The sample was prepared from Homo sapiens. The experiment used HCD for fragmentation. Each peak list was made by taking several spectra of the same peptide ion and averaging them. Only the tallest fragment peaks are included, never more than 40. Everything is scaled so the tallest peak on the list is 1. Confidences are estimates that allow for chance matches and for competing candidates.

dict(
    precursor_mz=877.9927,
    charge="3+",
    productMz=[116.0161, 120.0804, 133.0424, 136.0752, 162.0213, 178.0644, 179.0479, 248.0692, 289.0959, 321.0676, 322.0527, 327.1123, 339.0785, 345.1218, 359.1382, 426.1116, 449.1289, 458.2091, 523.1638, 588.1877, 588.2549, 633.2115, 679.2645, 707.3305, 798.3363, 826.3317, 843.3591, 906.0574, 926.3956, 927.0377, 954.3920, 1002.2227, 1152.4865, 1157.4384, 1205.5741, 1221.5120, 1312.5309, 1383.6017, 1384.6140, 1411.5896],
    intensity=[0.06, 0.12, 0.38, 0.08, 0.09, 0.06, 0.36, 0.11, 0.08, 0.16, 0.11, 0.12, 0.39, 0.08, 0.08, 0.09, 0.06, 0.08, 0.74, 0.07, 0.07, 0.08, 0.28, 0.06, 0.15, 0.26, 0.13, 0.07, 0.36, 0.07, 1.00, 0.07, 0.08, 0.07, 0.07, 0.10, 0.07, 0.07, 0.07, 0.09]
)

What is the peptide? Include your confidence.
C(cam)RTTC(cam)FQPTC(cam)VYSC(cam)C(cam)QPSC(cam)C(cam) (confidence 99%)

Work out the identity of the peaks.
954.3920 → b7
523.1638 → y4
339.0785 → y2
133.0424 → a1
179.0479 → y1
926.3956 → a7
679.2645 → b5
826.3317 → b6
321.0676 → y2-H2O
798.3363 → a6
327.1123 → int(PSC(cam)-H2O)
120.0804 → imm(F)
248.0692 → int(SC(cam))
426.1116 → y3
1411.5896 → b11
289.0959 → int(C(cam)Q)
345.1218 → int(PSC(cam))
1152.4865 → b9
633.2115 → y5-H2O
458.2091 → int(PTC(cam)V)
359.1382 → int(PTC(cam))
136.0752 → imm(Y)
1384.6140 → a11 13C
1383.6017 → a11
1312.5309 → b10
449.1289 → int(C(cam)C(cam)Q)

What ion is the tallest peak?
m/z 954.3920 is labelled b7, which refers to the first 7 residues (CRTTCFQ), charge 1+.

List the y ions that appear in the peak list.
y1, y2, y3 and y4.